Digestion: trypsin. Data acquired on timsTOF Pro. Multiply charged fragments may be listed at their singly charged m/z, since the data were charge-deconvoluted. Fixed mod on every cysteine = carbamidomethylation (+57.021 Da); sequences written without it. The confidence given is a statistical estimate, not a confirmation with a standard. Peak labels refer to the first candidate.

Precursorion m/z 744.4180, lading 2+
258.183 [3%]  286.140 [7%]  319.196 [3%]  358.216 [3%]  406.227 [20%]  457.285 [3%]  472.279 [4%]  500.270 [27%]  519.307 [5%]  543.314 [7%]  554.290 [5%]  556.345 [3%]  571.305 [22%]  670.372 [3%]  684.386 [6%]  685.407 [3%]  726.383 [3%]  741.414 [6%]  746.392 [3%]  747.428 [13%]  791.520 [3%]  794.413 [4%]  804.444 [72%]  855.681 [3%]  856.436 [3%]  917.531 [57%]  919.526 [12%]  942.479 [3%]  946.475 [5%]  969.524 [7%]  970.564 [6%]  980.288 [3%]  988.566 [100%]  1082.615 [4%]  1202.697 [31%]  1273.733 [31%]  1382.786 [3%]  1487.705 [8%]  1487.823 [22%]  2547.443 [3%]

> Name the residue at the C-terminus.
The residue is lysine (K).

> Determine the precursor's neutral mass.
M = (m/z − 1.00728) × 2 = 1486.821 Da.

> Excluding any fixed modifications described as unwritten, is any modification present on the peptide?
Affirmative: hydroxyisobutyrylation on K4.

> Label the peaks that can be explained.
988.566 y(10) | 804.444 y(8) | 917.531 y(9) | 1202.697 y(11) | 1273.733 y(12) | 500.270 b(4) | 571.305 b(5) | 1487.823 p | 406.227 y(4) | 747.428 y(7) | 969.524 b(9) | 543.314 a(5) | 286.140 b(3) | 684.386 b(6) | 741.414 b(7) | 970.564 y(10)-H2O | 519.307 y(5) | 554.290 b(5)-NH3 | 1082.615 b(10) | 319.196 y(3) | 856.436 b(8)

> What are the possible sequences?
DVAK[+86.0368]ALGDLISATK
How sure: 90%

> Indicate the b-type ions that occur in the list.
b3, b4, b5, b6, b7, b8, b9 and b10.

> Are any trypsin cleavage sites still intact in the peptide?
No missed cleavages.